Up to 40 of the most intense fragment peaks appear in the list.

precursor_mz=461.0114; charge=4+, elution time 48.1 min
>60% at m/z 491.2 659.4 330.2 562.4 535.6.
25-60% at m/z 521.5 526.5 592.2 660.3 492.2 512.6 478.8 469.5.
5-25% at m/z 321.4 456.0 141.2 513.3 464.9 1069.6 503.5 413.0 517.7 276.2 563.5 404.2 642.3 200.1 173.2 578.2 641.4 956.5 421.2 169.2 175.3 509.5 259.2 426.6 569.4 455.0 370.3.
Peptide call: DKRLENLSLLPASQTR
Reliability: secure, 99%
Molecular formula: C78H137N25O26; Monoisotopic mass: 1840.0167 Da; Matched intensity: 67%; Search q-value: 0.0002; From protein: Septum site-determining protein MinD (minD, A0A1S1P9K6); Protein positions: 77-92; Species: Methylorubrum extorquens
Assigned peaks:
ion	m/z
y4	491.2
y6	659.4
y6^2	330.2
y5	562.4
b9^2	535.6
b9-H2O^2	526.5
b10^2	592.2
y6 iso1	660.3
y4 iso1	492.2
b8^2	478.8
b9	1069.6
y2	276.2
y5 iso1	563.5
y3	404.2
b5	642.3
y6-H2O	641.4
b8	956.5
y1	175.3
y2-NH3	259.2

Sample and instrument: In terms of species, the sample is from Methylorubrum extorquens PA1. Recorded for this sample: strain: PA1; material: bacterial cells. The proteins underwent trypsin digestion. The instrument was Orbitrap Fusion, and the fragmentation method was HCD. MS2 resolution: low (0.5 m/z tolerance).